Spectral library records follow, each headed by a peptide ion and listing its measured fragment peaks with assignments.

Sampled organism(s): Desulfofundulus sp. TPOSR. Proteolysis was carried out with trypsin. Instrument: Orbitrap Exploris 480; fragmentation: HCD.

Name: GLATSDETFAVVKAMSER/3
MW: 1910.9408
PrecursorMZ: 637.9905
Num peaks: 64
101.07 6
110.07 22
120.08 20 imm(F)
129.10 16
143.12 75 a2
145.10 11 int(AT-28)
157.13 11 int(LA-28)
171.11 48 b2
173.09 10 int(AT)
175.12 19 y1
183.15 4
185.13 5 int(LA)
187.14 18
197.13 4
215.14 6
233.17 13
242.15 17 b3
261.16 9
283.11 7
285.14 4
310.15 9
312.18 4
341.71 20
415.15 4
430.17 4
495.78 4 y9^2+
522.24 6 y4
569.31 5 y10^2+
575.28 7
581.64 65
593.27 16 y5
608.83 7
612.65 8
615.33 9
619.83 10 y11^2+
621.32 4
631.99 5 p-18^3+
632.32 6 p-17^3+
633.00 7
673.35 17
676.85 17
684.35 12 y12^2+
721.37 20 y6
729.89 58
741.87 19 y13^2+
745.39 6
776.38 5 y14-18^2+
785.39 45 y14^2+
803.43 100
820.44 27 y7
827.41 5
835.91 31 y15^2+
860.00 5
862.43 7 y16-18^2+
862.93 9 y16-18^2+ 13C
871.43 31 y16^2+
871.94 45 y16^2+ 13C
919.51 18 y8
972.49 4
990.54 22 y9
1030.58 5
1137.61 13 y10
1238.65 7 y11
1239.67 5
Confidence in the match: 0.99

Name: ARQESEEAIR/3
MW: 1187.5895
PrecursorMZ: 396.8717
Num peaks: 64
102.06 80 imm(E)
110.07 64
112.09 9 imm(R-17)
115.09 9
116.07 10
129.10 88
130.09 19
147.11 30
155.08 15
157.11 12 y1-18
158.09 8 y1-17
175.09 13
175.12 98 y1
185.17 16
195.09 9
197.13 25
200.14 13
228.15 9 b2
244.17 9
249.10 13
257.16 8
263.67 12
274.19 100
288.21 10 y2
313.82 10
339.18 14 b3-17
339.24 13
340.18 15
356.21 27 b3
357.65 10
359.24 34 y3
365.21 57
373.26 28
375.53 10
378.20 10
379.19 9
388.16 12
388.22 10
390.54 12
392.18 10
399.23 13
425.21 9
434.70 9
440.23 12
468.22 25 b4-17
475.31 14
485.25 21 b4
488.29 47 y4
497.21 9
517.34 12
529.28 9
529.78 18
570.27 9
581.38 9
597.27 14
598.27 17
599.29 9
614.28 9
615.30 10
616.29 10
617.33 14 y5
701.32 14 b6
712.31 20
713.30 22
Confidence in the match: 0.99